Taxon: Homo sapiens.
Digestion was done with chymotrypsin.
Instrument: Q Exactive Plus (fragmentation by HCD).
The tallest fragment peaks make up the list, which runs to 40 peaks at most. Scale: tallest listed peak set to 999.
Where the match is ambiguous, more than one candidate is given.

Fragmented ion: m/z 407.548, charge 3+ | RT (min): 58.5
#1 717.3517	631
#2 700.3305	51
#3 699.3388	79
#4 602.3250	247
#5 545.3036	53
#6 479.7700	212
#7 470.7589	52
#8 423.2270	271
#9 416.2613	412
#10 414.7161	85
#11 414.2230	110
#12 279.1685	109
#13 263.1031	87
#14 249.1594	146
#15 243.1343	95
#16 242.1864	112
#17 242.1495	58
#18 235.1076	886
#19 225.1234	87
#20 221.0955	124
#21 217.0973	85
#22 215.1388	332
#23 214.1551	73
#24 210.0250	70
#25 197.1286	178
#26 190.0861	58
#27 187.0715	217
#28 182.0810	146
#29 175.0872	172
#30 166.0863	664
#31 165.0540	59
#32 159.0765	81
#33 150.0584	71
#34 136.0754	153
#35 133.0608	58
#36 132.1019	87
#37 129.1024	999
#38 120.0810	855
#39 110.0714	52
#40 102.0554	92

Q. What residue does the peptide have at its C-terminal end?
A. The residue is leucine or isoleucine (L/I).

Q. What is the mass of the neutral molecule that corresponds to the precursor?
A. By the relation M = (m/z − 1.00728) × 3, M is 1219.622 Da.

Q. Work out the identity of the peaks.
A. 132.10 -> y1 | 416.26 -> y4 | 545.30 -> y5 | 602.33 -> y6 | 717.35 -> y7 | 423.23 -> y8++ | 479.77 -> y9++ | 263.10 -> b2 | 699.34 -> y7-H2O | 700.33 -> y7-NH3 | 414.22 -> y8-H2O++ | 414.72 -> y8-NH3++ | 470.76 -> y9-H2O++ | 235.11 -> a2 | 159.08 -> int GE-CO | 187.07 -> int GE | 242.19 -> int LK | 102.06 -> imm E | 120.08 -> imm F

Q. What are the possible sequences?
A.
#1 DFLKDGEGRAL (confidence 99%)

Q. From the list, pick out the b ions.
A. b2.

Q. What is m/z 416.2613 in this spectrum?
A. m/z 416.2613 is due to y4, that is, the last 4 residues (GRAL), charge 1+.

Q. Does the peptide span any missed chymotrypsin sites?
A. 2 missed: after F2 and L3.